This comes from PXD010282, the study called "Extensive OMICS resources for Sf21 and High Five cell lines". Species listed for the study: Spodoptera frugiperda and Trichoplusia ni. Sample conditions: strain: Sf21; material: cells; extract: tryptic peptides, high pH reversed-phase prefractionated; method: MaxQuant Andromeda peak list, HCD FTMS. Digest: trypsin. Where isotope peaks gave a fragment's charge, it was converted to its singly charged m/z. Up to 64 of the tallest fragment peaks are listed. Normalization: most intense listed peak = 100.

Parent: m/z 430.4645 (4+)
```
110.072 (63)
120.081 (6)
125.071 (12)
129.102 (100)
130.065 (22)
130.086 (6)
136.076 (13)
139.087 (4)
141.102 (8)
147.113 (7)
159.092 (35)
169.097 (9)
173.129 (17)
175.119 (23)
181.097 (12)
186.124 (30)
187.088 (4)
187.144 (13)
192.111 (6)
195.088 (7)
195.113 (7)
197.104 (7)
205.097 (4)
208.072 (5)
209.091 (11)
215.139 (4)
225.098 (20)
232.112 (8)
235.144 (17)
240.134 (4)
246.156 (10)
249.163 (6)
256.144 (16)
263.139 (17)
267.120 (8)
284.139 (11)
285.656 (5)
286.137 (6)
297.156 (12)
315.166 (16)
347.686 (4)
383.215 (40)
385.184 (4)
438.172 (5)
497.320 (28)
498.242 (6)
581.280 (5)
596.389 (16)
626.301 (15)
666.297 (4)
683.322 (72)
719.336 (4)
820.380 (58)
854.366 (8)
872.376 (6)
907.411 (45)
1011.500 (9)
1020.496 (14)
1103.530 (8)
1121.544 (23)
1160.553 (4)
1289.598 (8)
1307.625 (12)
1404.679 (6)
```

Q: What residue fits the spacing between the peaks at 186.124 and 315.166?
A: Spacing 129.042 -> glutamate (E), residue mass 129.043.

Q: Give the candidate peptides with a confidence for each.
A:
  GKEPWTLSHGGADHAR [98%]

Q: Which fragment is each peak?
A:
- H immonium, 110.072
- W immonium, 159.092
- b2-NH3, 169.097
- y1, 175.119
- b2, 186.124
- int(TL-CO), 187.144
- y3++, 192.111
- int(HG), 195.088
- int(SH-CO), 197.104
- int(TL), 215.139
- int(SH), 225.098
- y2, 246.156
- int(PW-CO), 256.144
- int(PW), 284.139
- b3-H2O, 297.156
- b3, 315.166
- y3, 383.215
- int(PWT), 385.184
- y4, 498.242
- y6, 626.301
- y7-NH3, 666.297
- y7, 683.322
- y8, 820.380
- y9, 907.411
- y10, 1020.496
- y11-H2O, 1103.530
- y11, 1121.544
- y12, 1307.625
- y13, 1404.679

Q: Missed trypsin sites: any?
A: The chain stayed uncut after K2, which makes 1.

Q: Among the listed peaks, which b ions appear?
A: b2 and b3.

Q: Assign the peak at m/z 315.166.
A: m/z 315.166 is b3: the first 3 residues (GKE), charge 1+.